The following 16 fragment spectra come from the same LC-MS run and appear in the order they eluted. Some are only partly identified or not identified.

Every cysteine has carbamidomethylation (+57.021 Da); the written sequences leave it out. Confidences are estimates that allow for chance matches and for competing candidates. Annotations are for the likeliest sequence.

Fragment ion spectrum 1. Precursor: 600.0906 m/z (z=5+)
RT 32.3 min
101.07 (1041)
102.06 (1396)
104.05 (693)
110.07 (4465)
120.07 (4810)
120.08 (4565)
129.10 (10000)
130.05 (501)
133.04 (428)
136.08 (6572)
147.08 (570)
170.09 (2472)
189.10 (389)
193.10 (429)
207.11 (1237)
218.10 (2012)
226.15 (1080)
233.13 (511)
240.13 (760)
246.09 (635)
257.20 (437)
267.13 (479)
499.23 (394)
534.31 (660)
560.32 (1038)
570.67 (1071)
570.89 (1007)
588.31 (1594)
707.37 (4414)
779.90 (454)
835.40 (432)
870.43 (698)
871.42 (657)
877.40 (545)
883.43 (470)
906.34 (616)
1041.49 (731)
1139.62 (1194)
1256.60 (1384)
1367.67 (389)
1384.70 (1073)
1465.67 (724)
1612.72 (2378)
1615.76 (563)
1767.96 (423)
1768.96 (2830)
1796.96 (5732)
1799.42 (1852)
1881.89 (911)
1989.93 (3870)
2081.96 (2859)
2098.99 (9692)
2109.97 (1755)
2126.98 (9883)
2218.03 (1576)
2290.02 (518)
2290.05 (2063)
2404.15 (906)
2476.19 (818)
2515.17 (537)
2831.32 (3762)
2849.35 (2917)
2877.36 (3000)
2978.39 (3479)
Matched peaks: y1 +T (120.07), y2 +F (267.13), y6 (707.37), y7 +Y (870.43), y13 (1612.72), y18 (2218.03), b2 +NM (246.09), b10 (1256.60), b11 +K (1384.70), b16 (1989.93), b17 +H (2126.98), b18 +Y (2290.05), b23 (2877.36), y1-H2O (102.06), b11-NH3 (1367.67), b17-NH3 (2109.97), a2 (218.10), a17 (2098.99), a23 (2849.35), int. KP (226.15), int. KK (257.20), int. KNYK (534.31), int. PKQSF (588.31), imm(Q) (101.07), imm(M) (104.05), imm(H) (110.07), imm(F) (120.08), imm(C(cam)) (133.04), imm(Y) (136.08)
Rank 1: NMKNYKGYEKKPYCNAHYPKQSFT
Estimated probability: 90%
Backbone bonds with an ion: 9 of 23; Protein: LIM and SH3 domain protein 1 (Lasp1, Q61792)

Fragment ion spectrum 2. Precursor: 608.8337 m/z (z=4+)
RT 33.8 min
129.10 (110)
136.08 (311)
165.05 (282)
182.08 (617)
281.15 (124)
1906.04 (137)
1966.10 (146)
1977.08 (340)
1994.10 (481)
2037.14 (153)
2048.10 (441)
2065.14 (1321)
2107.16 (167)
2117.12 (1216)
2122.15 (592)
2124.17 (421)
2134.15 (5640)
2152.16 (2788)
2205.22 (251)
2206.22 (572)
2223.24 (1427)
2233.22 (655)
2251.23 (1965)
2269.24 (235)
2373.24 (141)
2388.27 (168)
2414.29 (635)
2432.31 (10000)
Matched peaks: y1 +Y (182.08), y2 +V (281.15), b19 (1994.10), b20 +A (2065.14), b21 +S (2152.16), b22 +V (2251.23), b18-NH3 (1906.04), b19-NH3 (1977.08), b20-NH3 (2048.10), b21-H2O (2134.15), b22-H2O (2233.22), a19 (1966.10), a20 (2037.14), a21 (2124.17), a22 (2223.24), precursor (2432.31), imm(Y) (136.08)
Rank 1: RSLGSVRTPSQRVRPASSAASVY
Estimated probability: 60%
Alternatives: other, probability 40%

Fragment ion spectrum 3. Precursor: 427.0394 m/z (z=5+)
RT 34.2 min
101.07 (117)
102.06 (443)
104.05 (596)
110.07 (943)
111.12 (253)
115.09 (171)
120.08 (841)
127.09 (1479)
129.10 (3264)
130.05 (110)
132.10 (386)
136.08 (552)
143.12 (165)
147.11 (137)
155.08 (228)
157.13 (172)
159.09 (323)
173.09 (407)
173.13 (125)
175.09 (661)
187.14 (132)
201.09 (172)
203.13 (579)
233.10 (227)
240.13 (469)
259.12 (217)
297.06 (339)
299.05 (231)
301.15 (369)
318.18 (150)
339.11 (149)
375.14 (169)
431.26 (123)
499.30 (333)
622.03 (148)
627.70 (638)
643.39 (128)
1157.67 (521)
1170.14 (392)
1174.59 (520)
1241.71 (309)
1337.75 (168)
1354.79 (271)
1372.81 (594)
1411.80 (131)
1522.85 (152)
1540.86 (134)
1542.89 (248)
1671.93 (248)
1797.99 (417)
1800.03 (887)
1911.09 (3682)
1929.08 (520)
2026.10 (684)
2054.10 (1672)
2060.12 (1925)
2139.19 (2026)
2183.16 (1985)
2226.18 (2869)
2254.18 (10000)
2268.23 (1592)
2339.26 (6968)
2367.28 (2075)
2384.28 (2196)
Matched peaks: y1 +L (132.10), y2 +W (318.18), y3 +I (431.26), y9 (1157.67), y10++ +K (643.39), y11 +S (1372.81), y13 +GL (1542.89), y14 +E (1671.93), y15 +K (1800.03), y16 +E (1929.08), y17 +M (2060.12), y11-H2O (1354.79), y16-H2O (1911.09), a2 (175.09), imm(E) (102.06), imm(M) (104.05), imm(W) (159.09)
Rank 1: AMEKEGLSKENARKKIWL
Estimated probability: 99%
Backbone bonds with an ion: 11 of 17; Protein: NADP-dependent malic enzyme (Me1, P06801)

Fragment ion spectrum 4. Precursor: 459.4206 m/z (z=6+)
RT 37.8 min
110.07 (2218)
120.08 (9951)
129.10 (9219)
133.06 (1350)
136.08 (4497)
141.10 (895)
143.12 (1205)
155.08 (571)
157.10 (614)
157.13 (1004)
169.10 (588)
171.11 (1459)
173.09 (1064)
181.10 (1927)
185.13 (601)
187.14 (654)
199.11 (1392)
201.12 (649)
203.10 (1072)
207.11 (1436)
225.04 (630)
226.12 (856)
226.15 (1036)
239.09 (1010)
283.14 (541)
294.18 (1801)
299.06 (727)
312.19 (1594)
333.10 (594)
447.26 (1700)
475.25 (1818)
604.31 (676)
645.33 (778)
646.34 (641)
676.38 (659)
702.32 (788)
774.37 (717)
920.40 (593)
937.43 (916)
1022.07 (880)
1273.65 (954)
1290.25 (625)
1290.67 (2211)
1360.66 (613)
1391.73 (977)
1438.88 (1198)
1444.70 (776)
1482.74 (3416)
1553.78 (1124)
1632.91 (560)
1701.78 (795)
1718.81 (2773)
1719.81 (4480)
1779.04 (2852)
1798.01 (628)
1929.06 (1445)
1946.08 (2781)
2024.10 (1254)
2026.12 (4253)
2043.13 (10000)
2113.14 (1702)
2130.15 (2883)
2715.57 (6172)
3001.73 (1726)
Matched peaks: y1 +N (133.06), y6 (645.33), y7 +E (774.37), y8 +Y (937.43), y11 +PKK (1290.67), y12 +T (1391.73), y14 +KL (1632.91), y17 +ANK (1946.08), y18 +P (2043.13), y18++ (1022.07), y19 +S (2130.15), b2 +PT (199.11), b3 +I (312.19), b4 +Y (475.25), y8-NH3 (920.40), y11-NH3 (1273.65), y17-NH3 (1929.06), y18-NH3 (2026.12), y19-NH3 (2113.14), b2-H2O (181.10), b3-H2O (294.18), b5-H2O (604.31), b16-NH3 (1798.01), a2 (171.11), a4 (447.26), int. PA-CO (141.10), int. PA (169.10), int. PK (226.15), int. PAN (283.14), imm(F) (120.08), imm(Y) (136.08)
Rank 1: PTIYFSPANKKLTPKKYEGGRELN
Estimated probability: 99%
Backbone bonds with an ion: 13 of 23; Protein: Protein disulfide-isomerase A3 (Pdia3, P27773)

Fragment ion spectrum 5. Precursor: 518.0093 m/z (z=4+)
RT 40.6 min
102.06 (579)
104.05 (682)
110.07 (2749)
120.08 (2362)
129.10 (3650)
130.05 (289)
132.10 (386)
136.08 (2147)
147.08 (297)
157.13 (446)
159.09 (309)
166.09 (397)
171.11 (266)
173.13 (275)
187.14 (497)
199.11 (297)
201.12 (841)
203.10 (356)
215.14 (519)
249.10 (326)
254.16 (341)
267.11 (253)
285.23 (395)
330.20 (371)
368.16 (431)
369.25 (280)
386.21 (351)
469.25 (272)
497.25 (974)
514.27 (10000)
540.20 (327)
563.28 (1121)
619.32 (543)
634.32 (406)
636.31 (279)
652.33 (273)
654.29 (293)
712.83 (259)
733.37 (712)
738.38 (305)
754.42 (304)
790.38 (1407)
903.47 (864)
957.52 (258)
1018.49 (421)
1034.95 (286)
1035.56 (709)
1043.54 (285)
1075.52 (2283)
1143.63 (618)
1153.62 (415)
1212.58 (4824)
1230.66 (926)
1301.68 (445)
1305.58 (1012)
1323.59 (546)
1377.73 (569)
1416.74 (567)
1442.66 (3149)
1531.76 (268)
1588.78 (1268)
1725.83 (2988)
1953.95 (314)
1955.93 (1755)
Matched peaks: y1 +Q (147.08), y4 +PRN (514.27), y11++ (652.33), y12 +L (1416.74), y13 +D (1531.76), y14 +G (1588.78), y15 +H (1725.83), y17 +TE (1955.93), b2 +IT (215.14), y1-NH3 (130.05), y4-NH3 (497.25), a2 (187.14), int. TEH (368.16), imm(E) (102.06), imm(H) (110.07), imm(F) (120.08)
Rank 1: ITEHGDLGNSRFLDPRNQ
Estimated probability: 98%
Backbone bonds with an ion: 9 of 17; Protein: F-actin-capping protein subunit alpha-1 (Capza1, P47753)

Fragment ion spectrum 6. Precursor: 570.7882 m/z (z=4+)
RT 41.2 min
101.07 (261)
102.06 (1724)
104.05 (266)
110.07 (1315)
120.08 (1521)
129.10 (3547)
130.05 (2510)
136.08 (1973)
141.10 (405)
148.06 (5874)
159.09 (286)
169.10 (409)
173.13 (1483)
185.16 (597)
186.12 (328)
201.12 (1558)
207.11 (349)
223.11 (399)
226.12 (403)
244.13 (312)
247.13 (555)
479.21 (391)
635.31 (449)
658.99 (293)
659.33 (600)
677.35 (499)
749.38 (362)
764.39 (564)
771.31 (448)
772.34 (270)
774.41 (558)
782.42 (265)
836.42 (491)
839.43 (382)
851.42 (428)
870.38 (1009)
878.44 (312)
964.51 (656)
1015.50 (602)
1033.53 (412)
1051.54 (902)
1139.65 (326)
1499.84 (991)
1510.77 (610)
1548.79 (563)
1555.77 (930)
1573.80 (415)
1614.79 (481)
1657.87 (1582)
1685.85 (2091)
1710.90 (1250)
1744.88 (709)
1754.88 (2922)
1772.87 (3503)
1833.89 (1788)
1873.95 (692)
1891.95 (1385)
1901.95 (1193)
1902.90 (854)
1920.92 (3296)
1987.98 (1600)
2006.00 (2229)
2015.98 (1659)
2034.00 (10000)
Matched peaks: y1 +E (148.06), y2 +V (247.13), b2 +IS (201.12), b4 +YD (479.21), b7 +KAA (749.38), b8 +S (836.42), b9 +K (964.51), b10 +S (1051.54), b15 (1548.79), b16 +H (1685.85), b17 +S (1772.87), b19 +FN (2034.00), y1-H2O (130.05), b10-H2O (1033.53), b17-H2O (1754.88), b17-NH3++ (878.44), b18-H2O (1901.95), b18-NH3 (1902.90), b19-H2O (2015.98), a2 (173.13), a16 (1657.87), a19 (2006.00), int. DK (244.13), imm(E) (102.06), imm(H) (110.07), imm(F) (120.08), imm(Y) (136.08)
Rank 1: ISYDKAASKSIVNNGHSFNVE
Estimated probability: 98%
Backbone bonds with an ion: 11 of 20

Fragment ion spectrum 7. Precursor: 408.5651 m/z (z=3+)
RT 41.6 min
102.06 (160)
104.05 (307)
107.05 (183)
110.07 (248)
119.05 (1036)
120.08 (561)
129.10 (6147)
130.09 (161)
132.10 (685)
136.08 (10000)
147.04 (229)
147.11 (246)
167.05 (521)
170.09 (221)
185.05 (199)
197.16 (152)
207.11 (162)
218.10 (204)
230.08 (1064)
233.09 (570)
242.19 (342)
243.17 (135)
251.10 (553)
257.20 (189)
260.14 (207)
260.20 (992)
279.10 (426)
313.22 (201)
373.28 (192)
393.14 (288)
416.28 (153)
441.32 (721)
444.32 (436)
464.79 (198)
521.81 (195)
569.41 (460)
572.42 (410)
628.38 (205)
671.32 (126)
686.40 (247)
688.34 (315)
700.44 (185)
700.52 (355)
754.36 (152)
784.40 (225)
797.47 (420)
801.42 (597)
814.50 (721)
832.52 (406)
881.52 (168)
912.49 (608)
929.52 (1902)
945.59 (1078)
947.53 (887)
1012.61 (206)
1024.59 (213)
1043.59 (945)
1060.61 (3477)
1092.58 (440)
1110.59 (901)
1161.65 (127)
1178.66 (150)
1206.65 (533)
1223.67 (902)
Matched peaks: y1 +L (132.10), y2 +K (260.20), y3 +L (373.28), y4 +A (444.32), y7++ +MKK (416.28), y8 +N (945.59), y9 +D (1060.61), b2 +YD (279.10), b3 +N (393.14), b9 (1092.58), y2-H2O (242.19), y2-NH3 (243.17), y8-NH3++ (464.79), y9-NH3 (1043.59), y9-H2O++ (521.81), a2 (251.10), precursor (1223.67), int. DN (230.08), int. KK (257.20), int. MK (260.14), int. KAL (313.22), int. KKAL (441.32), imm(M) (104.05), imm(Y) (136.08)
Rank 1: YDNMKKALKL
Estimated probability: 99%
Backbone bonds with an ion: 7 of 9; Protein: Anterior gradient protein 2 homolog (Agr2, O88312)

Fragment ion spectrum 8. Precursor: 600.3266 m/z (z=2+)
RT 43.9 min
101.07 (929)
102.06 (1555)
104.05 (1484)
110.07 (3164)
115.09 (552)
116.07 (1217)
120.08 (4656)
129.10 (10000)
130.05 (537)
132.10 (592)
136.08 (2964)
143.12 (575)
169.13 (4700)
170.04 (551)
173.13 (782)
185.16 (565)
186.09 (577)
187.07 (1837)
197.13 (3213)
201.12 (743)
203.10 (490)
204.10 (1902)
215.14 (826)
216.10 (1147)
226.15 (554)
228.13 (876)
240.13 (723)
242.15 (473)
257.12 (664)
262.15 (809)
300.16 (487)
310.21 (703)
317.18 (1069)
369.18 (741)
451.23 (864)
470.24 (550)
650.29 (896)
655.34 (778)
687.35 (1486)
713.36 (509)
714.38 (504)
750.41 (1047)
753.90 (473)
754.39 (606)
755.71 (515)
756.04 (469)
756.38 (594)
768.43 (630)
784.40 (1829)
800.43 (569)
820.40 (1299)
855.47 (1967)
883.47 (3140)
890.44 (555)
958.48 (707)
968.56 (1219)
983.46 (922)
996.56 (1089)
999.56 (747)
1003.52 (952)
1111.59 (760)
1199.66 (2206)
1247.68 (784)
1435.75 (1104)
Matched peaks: y2 +NA (204.10), y3 +L (317.18), y8 (890.44), y9 +L (1003.52), b2 +PV (197.13), b3 +L (310.21), b4 +C (470.24), b6 +KD (713.36), b7 +A (784.40), b8 +V (883.47), b9 +L (996.56), y2-H2O (186.09), y2-NH3 (187.07), y3-NH3 (300.16), a2 (169.13), a8 (855.47), a9 (968.56)
Rank 1: PVLCKDAVLNA
Estimated probability: 98%
Backbone bonds with an ion: 7 of 10; Protein: Pyruvate kinase PKM (Pkm, P52480)

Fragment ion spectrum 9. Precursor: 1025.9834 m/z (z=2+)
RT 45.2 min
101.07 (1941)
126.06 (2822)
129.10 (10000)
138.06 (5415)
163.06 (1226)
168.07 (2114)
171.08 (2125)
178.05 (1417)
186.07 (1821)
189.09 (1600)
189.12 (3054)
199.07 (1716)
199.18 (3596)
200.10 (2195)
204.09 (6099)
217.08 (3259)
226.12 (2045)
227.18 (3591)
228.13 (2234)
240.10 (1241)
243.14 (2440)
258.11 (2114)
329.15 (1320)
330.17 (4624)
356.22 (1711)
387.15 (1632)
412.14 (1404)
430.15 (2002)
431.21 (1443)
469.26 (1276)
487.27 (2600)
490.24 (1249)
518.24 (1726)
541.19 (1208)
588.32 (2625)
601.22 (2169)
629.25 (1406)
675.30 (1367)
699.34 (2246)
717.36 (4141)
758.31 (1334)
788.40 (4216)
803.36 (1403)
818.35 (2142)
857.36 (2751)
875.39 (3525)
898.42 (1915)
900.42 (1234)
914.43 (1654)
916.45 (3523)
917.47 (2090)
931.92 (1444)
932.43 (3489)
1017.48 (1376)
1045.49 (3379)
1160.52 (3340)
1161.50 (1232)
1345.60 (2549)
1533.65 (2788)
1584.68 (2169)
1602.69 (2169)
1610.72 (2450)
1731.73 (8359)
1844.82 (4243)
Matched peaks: y2 +IG (189.12), b2 +LN (228.13), b3 +K (356.22), b4 +M (487.27), b5 +T (588.32), b6 +E (717.36), b7 +A (788.40), b8 +Q (916.45), b9 +E (1045.49), b10 +D (1160.52), b12 +GQ (1345.60), b16++ (875.39), b17++ +L (931.92), b4-H2O (469.26), b15-H2O (1602.69), b16-H2O (1731.73), b17-H2O (1844.82), int. EAQ (329.15), int. SEL (330.17), int. TSEL (431.21), imm(Q) (101.07)
Rank 1: LNKMTEAQEDGQSTSELIG
Estimated probability: 99%
Backbone bonds with an ion: 12 of 18; Protein: Endoplasmin (Hsp90b1, P08113)

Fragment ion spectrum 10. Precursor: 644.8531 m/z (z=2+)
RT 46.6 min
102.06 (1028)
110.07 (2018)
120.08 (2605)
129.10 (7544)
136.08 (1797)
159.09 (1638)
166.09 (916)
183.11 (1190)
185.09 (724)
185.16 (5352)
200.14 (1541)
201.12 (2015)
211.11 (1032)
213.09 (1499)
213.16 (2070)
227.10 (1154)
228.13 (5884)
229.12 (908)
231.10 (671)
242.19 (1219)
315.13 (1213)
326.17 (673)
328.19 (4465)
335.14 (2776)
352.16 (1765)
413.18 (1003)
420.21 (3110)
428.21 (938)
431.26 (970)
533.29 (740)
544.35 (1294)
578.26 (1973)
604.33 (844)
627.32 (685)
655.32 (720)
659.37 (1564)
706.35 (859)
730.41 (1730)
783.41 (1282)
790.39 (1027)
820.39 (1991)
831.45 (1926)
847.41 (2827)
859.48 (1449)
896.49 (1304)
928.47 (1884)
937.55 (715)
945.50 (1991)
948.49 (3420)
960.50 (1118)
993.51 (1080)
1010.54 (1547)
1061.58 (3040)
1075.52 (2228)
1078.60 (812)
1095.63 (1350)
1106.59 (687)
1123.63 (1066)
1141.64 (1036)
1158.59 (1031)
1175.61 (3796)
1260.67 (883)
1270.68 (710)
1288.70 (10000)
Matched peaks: y1 +F (166.09), y2 +W (352.16), y4 +PE (578.26), y5 +K (706.35), y6 +N (820.39), y7 +K (948.49), y8 +L (1061.58), y9 +N (1175.61), b2 +IN (228.13), b8 (937.55), b9 +W (1123.63), y9-NH3 (1158.59), b2-NH3 (211.11), b9-NH3 (1106.59), a2 (200.14), a9 (1095.63), precursor (1288.70), int. PEW (413.18), imm(E) (102.06), imm(F) (120.08), imm(W) (159.09)
Rank 1: INLKNKPEWF
Estimated probability: 99%
Backbone bonds with an ion: 8 of 9; Protein: Glutathione S-transferase omega-1 (Gsto1, O09131)

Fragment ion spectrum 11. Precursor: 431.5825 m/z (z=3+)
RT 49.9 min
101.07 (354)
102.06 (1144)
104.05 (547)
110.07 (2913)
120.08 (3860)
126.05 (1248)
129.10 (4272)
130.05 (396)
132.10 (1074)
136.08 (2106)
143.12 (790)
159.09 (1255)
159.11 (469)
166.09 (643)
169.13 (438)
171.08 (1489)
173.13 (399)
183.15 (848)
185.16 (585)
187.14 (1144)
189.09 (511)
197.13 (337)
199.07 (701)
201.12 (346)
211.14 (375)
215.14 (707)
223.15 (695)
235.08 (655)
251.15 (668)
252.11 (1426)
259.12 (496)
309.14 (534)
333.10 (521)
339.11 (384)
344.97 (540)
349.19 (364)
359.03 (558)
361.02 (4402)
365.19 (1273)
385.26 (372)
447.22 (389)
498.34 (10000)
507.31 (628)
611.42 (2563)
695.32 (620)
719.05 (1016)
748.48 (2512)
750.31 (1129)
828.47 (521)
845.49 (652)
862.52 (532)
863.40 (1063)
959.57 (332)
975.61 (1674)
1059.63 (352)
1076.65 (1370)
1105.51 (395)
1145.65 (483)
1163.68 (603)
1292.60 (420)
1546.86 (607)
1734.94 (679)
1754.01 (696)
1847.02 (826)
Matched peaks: y1 +L (132.10), y4 +PRL (498.34), y5 +I (611.42), y6 +H (748.48), y7 +N (862.52), y8 +L (975.61), y9 +T (1076.65), y10 +S (1163.68), y7-NH3 (845.49), y9-NH3 (1059.63), b2-H2O (199.07), a1 (102.06), a2 (189.09), int. LNH (365.19), imm(H) (110.07)
Rank 1: ESTLNHIPRLL
Estimated probability: 99%
Backbone bonds with an ion: 8 of 10; Protein: Chitinase-like protein 4 (Chil4, Q91Z98)

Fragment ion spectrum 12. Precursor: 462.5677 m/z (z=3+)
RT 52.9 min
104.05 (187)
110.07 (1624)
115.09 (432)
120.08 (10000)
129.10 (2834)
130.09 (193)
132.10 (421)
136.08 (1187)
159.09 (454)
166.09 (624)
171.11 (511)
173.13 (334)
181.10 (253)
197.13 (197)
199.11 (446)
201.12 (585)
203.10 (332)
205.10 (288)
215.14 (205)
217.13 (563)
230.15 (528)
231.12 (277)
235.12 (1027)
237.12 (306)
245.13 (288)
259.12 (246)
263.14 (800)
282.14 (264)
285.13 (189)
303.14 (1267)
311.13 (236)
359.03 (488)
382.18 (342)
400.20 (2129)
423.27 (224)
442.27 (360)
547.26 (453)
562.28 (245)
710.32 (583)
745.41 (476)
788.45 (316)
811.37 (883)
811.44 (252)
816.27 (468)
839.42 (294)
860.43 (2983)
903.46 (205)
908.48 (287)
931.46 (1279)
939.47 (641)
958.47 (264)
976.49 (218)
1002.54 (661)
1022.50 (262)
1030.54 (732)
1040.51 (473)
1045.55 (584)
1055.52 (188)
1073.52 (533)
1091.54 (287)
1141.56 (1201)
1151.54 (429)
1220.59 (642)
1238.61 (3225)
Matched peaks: y1 +F (166.09), y2 +H (303.14), y3 +P (400.20), y4 +F (547.26), y5 +Y (710.32), y6 +T (811.37), y7 +K (939.47), y8 +T (1040.51), y9 +T (1141.56), y10 +P (1238.61), b2 +FP (245.13), b7 (839.42), b10 +FPH (1220.59), y2-H2O (285.13), y3-H2O (382.18), y8-H2O (1022.50), y9-H2O++ (562.28), a2 (217.13), int. PT-CO (171.11), int. PT-H2O (181.10), int. PT (199.11), int. TT (203.10), int. TK (230.15), int. PH (235.12), int. YF (311.13), imm(H) (110.07), imm(F) (120.08), imm(Y) (136.08)
Rank 1: FPTTKTYFPHF
Estimated probability: 99%
Backbone bonds with an ion: 10 of 10

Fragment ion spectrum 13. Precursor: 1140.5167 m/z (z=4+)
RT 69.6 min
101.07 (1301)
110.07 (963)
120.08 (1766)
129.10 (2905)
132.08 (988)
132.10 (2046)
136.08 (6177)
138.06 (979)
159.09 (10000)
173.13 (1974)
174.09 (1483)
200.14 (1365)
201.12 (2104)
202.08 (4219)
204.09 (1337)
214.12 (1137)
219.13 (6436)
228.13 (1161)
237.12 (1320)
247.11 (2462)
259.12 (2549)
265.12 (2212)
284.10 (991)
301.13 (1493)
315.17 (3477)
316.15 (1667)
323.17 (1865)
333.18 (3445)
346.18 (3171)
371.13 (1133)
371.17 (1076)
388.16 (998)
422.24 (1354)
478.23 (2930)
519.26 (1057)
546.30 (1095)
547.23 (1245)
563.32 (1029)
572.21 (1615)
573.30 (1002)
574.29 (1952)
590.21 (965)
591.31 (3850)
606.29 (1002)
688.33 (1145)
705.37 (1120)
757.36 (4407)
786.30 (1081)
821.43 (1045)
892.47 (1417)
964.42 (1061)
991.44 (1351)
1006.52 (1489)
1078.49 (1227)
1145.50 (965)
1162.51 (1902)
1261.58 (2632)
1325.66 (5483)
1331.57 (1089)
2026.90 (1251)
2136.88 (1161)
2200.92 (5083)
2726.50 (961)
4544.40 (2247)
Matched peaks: none
Rank 1: unassigned

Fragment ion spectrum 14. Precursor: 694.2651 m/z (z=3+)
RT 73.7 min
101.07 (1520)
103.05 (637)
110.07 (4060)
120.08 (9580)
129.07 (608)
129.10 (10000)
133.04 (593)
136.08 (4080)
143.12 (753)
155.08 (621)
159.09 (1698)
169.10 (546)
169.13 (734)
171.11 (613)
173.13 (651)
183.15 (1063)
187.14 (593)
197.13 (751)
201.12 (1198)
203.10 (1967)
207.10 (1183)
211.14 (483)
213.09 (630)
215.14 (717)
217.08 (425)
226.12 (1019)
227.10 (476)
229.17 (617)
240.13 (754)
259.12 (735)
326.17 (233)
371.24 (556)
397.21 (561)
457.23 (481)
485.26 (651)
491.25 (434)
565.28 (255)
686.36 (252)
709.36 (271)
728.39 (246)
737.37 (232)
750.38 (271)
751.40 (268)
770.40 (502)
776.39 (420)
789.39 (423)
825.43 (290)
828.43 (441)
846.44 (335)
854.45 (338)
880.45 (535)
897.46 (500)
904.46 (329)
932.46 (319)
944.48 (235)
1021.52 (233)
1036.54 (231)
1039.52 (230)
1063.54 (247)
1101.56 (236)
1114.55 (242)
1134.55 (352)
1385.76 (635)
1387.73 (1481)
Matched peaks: none
Rank 1: not identified

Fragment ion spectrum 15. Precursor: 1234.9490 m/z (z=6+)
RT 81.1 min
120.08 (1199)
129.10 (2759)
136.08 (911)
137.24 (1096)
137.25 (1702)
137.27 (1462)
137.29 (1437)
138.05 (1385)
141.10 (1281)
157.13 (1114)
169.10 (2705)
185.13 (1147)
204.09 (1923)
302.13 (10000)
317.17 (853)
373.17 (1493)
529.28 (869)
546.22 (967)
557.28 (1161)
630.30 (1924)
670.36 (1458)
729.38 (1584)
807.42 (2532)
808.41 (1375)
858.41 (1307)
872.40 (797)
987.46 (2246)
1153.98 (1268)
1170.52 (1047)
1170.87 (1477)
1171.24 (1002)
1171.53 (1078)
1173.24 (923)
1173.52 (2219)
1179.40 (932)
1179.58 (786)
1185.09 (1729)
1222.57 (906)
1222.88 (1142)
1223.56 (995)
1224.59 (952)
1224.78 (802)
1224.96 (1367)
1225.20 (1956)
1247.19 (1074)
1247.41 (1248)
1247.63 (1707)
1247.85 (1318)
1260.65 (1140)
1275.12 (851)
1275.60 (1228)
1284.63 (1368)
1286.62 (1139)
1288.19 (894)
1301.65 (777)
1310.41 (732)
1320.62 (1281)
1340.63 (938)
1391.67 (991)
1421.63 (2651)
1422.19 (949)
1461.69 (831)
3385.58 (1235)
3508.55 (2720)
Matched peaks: none
Rank 1: unassigned

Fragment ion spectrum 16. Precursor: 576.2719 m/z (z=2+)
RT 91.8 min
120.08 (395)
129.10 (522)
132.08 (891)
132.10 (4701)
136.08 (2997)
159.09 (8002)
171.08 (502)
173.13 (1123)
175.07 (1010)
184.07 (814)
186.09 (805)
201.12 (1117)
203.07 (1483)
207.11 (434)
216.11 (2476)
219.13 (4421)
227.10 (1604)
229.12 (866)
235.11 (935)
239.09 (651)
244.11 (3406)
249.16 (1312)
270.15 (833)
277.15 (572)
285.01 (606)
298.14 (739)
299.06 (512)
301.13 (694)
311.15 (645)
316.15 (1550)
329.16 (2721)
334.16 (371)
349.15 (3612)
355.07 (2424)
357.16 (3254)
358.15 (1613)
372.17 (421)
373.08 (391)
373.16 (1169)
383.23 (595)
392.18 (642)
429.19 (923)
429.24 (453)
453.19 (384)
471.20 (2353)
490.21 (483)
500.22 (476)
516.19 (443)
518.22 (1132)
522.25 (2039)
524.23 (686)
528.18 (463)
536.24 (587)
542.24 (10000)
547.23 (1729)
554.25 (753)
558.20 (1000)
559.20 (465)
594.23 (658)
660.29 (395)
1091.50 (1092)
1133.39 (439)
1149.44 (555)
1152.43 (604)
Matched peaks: y1 +L (132.10), y2 +S (219.13), y3 +D (334.16), b2 +(ac)-AG (171.08), b3 +W (357.16), b4 +N (471.20), b5 +A (542.24), y2-H2O (201.12), y3-H2O (316.15), y4-H2O (429.24), b4-H2O (453.19), b5-H2O (524.23), a3 (329.16), int. DS-CO (175.07), int. NA (186.09), int. DS (203.07), int. AY-CO (207.11), int. GW-CO (216.11), int. ID (229.12), int. AY (235.11), int. GW (244.11), int. YI-CO (249.16), int. YI (277.15), int. WN (301.13), int. NAY (349.15), int. GWN (358.15), int. WNA (372.17), int. YID (392.18), int. GWNA (429.19), imm(Y) (136.08), imm(W) (159.09)
Rank 1: (ac)-AGWNAYIDSL
Estimated probability: 99%
Backbone bonds with an ion: 7 of 9; Protein: Profilin-1 (Pfn1, P62962)

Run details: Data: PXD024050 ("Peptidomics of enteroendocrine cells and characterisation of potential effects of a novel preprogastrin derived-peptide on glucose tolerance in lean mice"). Material from Mus musculus was analysed. Digestion enzyme: none used. For these measurements the instrument was Q Exactive.